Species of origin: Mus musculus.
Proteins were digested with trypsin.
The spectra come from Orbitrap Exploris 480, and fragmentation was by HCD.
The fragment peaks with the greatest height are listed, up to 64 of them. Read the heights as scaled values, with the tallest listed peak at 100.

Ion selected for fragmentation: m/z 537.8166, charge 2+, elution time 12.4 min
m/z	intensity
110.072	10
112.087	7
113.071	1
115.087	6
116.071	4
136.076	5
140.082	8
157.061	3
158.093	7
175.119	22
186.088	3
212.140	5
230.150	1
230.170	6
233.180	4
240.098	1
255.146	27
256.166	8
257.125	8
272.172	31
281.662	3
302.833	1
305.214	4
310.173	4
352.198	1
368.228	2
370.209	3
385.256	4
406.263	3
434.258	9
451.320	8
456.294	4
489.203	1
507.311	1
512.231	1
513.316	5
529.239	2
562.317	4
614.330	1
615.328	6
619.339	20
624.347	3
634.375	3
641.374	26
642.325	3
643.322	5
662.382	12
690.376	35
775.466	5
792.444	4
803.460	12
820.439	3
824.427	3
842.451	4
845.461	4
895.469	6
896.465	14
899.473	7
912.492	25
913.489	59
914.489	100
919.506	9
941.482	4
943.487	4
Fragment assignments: y1 +R 175.119, y2 +P 272.172, y3 +I 385.256, y4 +A 456.294, y5 +G 513.316, y6 +Q 641.374, b1 +[TMTpro]-E 434.258, b2 +Q 562.317, b3 +G 619.339, b4 +A 690.376, b5 +I 803.460, y1-NH3 158.093, y2-NH3 255.146, y3-NH3 368.228, y6-NH3 624.347, a1 406.263, a4 662.382, a5 775.466, internal-QGA 257.125, internal-QGAI 370.209, imm. R-NH3 112.087, cleaved tag 305.214
ID: [TMTpro]-EQGAIPR, probability 0.99
Chemical formula: C40[13C]7H80N12[15N]2O14
Precursor mass error: +3.0 ppm
Share of listed intensity explained: 42%
Backbone bonds with an ion: 6 of 6
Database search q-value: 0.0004
Protein: Catenin beta-1 (Ctnnb1, Q02248)
Protein positions: 529-535
Taxon: Mus musculus
Observed mass: 1073.619 Da
Order not fixed by the main ion series: none